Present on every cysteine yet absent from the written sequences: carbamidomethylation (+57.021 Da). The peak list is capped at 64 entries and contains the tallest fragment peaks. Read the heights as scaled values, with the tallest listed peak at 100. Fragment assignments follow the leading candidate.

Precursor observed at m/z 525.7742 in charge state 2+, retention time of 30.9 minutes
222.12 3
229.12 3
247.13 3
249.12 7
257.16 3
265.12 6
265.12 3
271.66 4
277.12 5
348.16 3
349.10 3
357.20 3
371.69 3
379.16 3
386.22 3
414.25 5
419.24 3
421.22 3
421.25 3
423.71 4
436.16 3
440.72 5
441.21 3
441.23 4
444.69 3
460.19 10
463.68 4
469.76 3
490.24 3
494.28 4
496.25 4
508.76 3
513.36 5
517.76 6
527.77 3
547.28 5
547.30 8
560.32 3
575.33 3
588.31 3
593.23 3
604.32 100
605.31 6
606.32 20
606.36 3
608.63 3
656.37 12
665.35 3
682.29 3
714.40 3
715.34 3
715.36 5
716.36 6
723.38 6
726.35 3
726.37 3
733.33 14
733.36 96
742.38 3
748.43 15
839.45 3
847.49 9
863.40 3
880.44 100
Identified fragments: 547.30 [y4], 604.32 [y5 +G], 733.36 [y6 +E], 880.44 [y7 +F], 440.72 [y7^2], 715.36 [y6-H2O], 249.12 [internal FE-CO], 277.12 [internal FE], 460.19 [internal EGCL]
Possible identities:
  AVFEGCLVR (very high, 99%)
Mods: only the fixed ones
Calculated mass: 1049.5328 Da
Mass error: +1.0 ppm
Explained intensity: 58%
Protein match: histidine kinase (CCNA_01814, A0A0H3C7H1)
Position in protein: 77-85
Taxon: Caulobacter vibrioides
Residues whose order the peaks leave open: A1-V2, C6-R9

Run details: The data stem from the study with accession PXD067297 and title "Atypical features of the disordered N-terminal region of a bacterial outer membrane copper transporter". This sample is of Caulobacter vibrioides NA1000 origin. Sample details: strain: NA1000; medium: PYE. Proteolysis: trypsin. Instrument: timsTOF Pro.